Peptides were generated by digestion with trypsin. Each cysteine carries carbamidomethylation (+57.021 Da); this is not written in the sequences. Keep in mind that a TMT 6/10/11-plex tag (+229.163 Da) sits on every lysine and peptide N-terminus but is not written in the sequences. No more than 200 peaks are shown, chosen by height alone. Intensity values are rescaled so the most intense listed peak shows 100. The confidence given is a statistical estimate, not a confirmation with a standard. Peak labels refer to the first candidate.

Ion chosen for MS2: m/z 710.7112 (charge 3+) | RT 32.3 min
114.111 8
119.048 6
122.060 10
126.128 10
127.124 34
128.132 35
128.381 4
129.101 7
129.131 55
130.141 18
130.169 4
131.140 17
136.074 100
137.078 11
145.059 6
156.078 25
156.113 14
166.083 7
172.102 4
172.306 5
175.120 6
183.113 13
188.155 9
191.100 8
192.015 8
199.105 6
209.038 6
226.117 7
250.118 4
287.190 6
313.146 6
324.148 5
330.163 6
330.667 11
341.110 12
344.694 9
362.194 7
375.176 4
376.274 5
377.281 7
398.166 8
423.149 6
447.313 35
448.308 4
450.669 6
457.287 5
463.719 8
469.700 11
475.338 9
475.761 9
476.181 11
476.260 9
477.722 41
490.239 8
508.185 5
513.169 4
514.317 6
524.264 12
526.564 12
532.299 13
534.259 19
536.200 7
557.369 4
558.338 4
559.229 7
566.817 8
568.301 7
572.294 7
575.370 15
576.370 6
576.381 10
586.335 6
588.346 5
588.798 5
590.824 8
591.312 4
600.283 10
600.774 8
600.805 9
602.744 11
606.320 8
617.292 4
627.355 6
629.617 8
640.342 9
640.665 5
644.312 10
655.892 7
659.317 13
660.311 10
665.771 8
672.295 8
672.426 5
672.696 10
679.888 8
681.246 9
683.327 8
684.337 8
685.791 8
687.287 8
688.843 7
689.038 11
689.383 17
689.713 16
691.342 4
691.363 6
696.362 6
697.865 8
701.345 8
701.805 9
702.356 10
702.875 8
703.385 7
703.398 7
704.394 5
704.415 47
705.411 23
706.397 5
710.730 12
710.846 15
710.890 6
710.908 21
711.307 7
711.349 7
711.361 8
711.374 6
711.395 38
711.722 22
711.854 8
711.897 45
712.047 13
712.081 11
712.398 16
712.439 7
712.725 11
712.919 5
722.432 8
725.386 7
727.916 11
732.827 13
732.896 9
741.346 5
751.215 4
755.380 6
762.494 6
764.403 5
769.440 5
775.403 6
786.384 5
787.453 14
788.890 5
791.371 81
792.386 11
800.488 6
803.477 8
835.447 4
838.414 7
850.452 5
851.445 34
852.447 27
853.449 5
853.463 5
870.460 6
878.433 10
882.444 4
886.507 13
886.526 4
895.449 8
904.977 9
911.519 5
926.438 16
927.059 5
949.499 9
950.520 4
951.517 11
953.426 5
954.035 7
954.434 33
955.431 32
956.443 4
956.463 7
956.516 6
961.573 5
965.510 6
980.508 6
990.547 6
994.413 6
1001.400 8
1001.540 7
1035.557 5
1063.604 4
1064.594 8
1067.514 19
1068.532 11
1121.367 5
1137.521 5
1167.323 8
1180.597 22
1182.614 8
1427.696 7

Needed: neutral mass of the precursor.
First m/z − 1.00728, then × 3: 2129.112 Da.

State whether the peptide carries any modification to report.
Yes. The peptide carries the following: oxidation on M11.

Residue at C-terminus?
Lysine, i.e. K.

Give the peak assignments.
- y1, 376.274
- y2, 447.313
- y3, 575.370
- y4, 704.415
- y5, 851.445
- y6, 950.520
- y6 2+, 475.761
- y7, 1063.604
- y7 2+, 532.299
- b6, 791.371
- b7, 954.434
- b8, 1067.514
- b9, 1180.597
- y3-NH3, 558.338
- y5-CH4SO, 787.453
- b4-H2O, 572.294
- b5-H2O, 659.317
- a7, 926.438
- internal M(+15.99)EQA, 476.181
- imm. Y, 136.074
- reporter ion, 126.128
- reporter ion, 127.124
- reporter ion, 128.132
- reporter ion, 129.131
- reporter ion, 130.141
- reporter ion, 131.140
- imm. Y M+1, 137.078
- y6 2+ M+1, 476.260
- y3 M+1, 576.370
- y5 M+1, 852.447
- y5 M+2, 853.449
- b7 M+1, 955.431

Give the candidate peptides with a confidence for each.
ASDSSNYILVM(+15.99)EQAK (99%)

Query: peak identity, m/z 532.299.
That's y7 2+ at m/z 532.299, in other words the last 7 residues (LVMEQAK), charge 2+.

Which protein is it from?
Clathrin heavy chain (HaLaN_25106, A0A699ZW24, Haematococcus lacustris), residues 195 to 209.

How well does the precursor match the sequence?
From the calculated m/z, 710.7099, an error of +1.8 ppm follows.